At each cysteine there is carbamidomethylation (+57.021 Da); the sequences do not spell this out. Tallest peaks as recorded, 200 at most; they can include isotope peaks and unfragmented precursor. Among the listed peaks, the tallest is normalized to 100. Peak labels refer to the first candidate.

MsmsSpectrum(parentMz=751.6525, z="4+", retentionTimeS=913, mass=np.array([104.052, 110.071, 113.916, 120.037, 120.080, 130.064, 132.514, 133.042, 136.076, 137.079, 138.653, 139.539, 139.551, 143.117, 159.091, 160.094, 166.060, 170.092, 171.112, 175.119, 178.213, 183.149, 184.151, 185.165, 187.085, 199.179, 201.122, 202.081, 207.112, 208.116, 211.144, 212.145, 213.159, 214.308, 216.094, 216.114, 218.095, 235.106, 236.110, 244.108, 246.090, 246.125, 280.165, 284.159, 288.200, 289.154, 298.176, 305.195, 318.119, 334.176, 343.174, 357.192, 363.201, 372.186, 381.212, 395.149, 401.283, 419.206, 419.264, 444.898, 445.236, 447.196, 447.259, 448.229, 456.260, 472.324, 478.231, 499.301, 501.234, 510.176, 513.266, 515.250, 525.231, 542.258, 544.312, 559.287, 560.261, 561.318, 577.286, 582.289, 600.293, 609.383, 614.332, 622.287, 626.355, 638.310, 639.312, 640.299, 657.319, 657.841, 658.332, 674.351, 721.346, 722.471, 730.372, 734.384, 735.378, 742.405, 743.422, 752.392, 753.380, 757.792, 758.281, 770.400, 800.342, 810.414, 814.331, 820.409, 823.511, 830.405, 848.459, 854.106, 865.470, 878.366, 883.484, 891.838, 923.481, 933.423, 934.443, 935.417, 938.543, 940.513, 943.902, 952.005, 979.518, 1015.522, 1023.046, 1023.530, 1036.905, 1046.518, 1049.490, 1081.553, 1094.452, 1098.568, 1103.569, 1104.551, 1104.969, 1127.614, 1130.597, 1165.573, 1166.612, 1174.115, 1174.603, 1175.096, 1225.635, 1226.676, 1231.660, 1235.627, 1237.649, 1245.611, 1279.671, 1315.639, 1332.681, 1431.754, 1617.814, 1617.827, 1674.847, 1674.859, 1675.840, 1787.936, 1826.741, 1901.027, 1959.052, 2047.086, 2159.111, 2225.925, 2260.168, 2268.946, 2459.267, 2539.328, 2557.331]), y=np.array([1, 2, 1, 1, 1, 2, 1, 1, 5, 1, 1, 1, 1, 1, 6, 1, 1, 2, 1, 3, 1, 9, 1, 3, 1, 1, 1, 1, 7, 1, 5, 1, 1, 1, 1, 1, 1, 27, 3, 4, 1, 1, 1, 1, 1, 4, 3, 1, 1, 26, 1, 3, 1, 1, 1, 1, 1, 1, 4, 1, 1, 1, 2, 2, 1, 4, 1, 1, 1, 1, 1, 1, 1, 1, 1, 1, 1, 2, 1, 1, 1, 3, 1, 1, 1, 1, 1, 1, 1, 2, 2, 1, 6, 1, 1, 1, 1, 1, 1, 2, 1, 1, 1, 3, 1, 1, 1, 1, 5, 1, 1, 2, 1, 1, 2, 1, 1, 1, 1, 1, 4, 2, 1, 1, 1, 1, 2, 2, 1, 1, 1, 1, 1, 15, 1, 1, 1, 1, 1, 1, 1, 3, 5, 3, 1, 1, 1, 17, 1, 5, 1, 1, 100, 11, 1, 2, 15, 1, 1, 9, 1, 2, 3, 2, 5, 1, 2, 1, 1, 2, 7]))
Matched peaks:
ion	m/z
y1+	175.119
y2+	288.200
y3+	401.283
y4+	472.324
y5+	609.383
y5++	305.195
y6+	722.471
y7+	823.511
y8+	938.543
y9+	1098.568
y10+	1235.627
y11+	1332.681
y11+++	444.898
y12+	1431.754
y13+	1617.827
y14+	1674.847
y15+	1787.936
y16+	1901.027
y17++	979.518
y18++	1023.046
y19+	2159.111
y20+	2260.168
y23+	2557.331
b2+	235.106
b3+	334.176
b4+	447.259
b5+	544.312
b11+	1103.569
y9-NH3+	1081.553
y11-NH3+	1315.639
y11-H2O++	657.841
y11-NH3++	658.332
y21-NH3++	1165.573
y23-H2O+	2539.328
a2+	207.112
a4+	419.264
int(AV-CO)	143.117
int(AV)	171.112
int(IP-CO)	183.149
int(VI-CO)	185.165
int(LS)	201.122
int(NS)	202.081
int(IP)	211.144
int(VI)	213.159
int(GW-CO)	216.114
int(GW)	244.108
int(PLS-H2O)	280.165
int(PLS)	298.176
int(GWV)	343.174
int(IGW)	357.192
int(NSGL)	372.186
int(PHC)	395.149
int(IGWV)	456.260
int(PHCD)	510.176
int(PLSTN)	513.266
int(PLSTNS)	600.293
imm H	110.071
imm C(cam)	133.042
imm Y	136.076
imm W	159.091
imm Y iso1	137.079
imm W iso1	160.094
int(IP-CO) iso1	184.151
a2+ iso1	208.116
int(IP) iso1	212.145
b2+ iso1	236.110
y11+++ iso1	445.236
y14+ iso1	1675.840
Assignment: YAVIPLSTNSGLIGWVPHCDTLHALIR (99%)
Modifications: only the fixed ones; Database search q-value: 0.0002; Observed mass: 3002.581 Da

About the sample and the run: Cell lysates digested, peptides fractionated into many fractions (possibly stable isotope labelled), analysed by LC-MS/MS on an Orbitrap Fusion Lumos; reanalysed with MaxQuant. Experimental condition: material: cells. Digestion: trypsin. The instrument was Orbitrap Fusion Lumos.